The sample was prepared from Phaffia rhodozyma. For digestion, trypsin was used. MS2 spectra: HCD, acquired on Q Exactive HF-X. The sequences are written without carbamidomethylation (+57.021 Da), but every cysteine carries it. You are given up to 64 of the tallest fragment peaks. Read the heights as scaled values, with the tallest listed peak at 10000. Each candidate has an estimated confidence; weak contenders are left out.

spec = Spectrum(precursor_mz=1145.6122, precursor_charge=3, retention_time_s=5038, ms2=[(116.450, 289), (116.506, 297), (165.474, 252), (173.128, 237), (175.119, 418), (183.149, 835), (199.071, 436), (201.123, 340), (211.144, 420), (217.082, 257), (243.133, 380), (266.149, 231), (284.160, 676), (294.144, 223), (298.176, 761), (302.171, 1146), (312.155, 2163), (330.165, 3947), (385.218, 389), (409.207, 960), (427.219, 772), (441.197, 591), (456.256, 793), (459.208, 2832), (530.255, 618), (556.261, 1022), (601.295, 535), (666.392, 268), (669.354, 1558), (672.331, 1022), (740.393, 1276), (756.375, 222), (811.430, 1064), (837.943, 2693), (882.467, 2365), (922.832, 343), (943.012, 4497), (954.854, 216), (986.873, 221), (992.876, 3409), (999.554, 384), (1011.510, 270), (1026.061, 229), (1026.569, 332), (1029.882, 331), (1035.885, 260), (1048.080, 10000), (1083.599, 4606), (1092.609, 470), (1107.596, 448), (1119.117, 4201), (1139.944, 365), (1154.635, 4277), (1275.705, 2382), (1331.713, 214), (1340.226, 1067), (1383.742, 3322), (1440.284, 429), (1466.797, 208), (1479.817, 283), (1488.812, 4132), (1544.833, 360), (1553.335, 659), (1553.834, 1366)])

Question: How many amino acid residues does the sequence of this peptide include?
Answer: The peptide has 31 residues.

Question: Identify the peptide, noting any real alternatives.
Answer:
1. (ac)-SSIEPISEK(gg)AAAPIPLPTSSRPTPTTYTPLR [confident]

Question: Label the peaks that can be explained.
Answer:
1048.080  y19^2
1083.599  y20^2
943.012  y17^2
1154.635  y22^2
1119.117  y21^2
1488.812  y27^2
330.165  b3
1383.742  y25^2
459.208  b4
837.943  y15^2
1275.705  y23^2
312.155  b3-18
669.354  internal PISEK(gg)
1553.834  y28^2 isotope
740.393  internal PISEK(gg)A
302.171  a3
1340.226  y24^2
556.261  b5
183.149  internal PI-28
456.256  internal K(gg)AAA
427.219  internal SIEP
298.176  internal PIS
1553.335  y28^2
530.255  internal SEK(gg)A
441.197  b4-18
199.071  b2-18
1440.284  y26^2
211.144  internal PI
175.119  y1
385.218  internal K(gg)AA
999.554  y18^2
243.133  internal IE
1139.944  p-17^3
201.123  internal SI
1479.817  y27-18^2
1035.885  y28^3
217.082  b2
173.128  internal SI-28
756.375  b7
1331.713  y24-17^2